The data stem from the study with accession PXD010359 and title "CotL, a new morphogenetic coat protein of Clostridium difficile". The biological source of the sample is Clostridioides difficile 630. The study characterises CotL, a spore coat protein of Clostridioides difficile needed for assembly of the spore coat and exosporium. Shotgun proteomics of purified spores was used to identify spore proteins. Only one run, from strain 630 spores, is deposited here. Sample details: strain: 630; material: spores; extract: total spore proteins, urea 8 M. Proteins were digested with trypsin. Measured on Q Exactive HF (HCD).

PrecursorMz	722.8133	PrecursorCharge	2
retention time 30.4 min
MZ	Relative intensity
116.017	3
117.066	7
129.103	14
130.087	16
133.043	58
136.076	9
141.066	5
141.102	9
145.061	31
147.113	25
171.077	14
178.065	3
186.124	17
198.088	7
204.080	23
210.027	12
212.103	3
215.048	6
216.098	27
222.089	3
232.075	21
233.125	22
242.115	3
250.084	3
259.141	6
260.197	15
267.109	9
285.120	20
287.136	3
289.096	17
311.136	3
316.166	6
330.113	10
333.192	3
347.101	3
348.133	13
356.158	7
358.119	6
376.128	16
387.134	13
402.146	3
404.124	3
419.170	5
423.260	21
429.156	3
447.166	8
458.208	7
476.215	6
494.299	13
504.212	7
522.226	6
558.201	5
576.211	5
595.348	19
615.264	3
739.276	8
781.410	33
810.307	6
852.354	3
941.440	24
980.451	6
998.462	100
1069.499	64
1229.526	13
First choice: SGAC[Carbamidomethyl]AGC[Carbamidomethyl]GETAYIK [almost certain, 99%]
PTMs: carbamidomethylation on C4 and carbamidomethylation on C7 | Bond coverage: 11 of 13 | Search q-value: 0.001 | Source protein: Pyruvate:ferredoxin oxidoreductase (pfo, Q183B6) | Protein positions: 812-825 | Organism: Clostridioides difficile | Peptide ends: one end was not made by the enzyme
Fragment matches: {"147.113": "y1 +K", "260.197": "y2 +I", "423.260": "y3 +Y", "494.299": "y4 +A", "595.348": "y5 +T", "781.410": "y7 +GE", "941.440": "y8 +C[Carbamidomethyl]", "998.462": "y9 +G", "1069.499": "y10 +A", "1229.526": "y11 +C[Carbamidomethyl]", "615.264": "y11 2+", "145.061": "b2 +SG", "216.098": "b3 +A", "376.128": "b4 +C[Carbamidomethyl]", "447.166": "b5 +A", "129.103": "y1-H2O", "130.087": "y1-NH3", "980.451": "y9-H2O", "198.088": "b3-H2O", "358.119": "b4-H2O", "429.156": "b5-H2O", "117.066": "a2", "348.133": "a4", "419.170": "a5", "204.080": "int AC[Carbamidomethyl]-CO", "232.075": "int AC[Carbamidomethyl]", "289.096": "int GAC[Carbamidomethyl]", "347.101": "int C[Carbamidomethyl]GE", "404.124": "int GC[Carbamidomethyl]GE", "133.043": "imm C(cam)", "136.076": "imm Y"}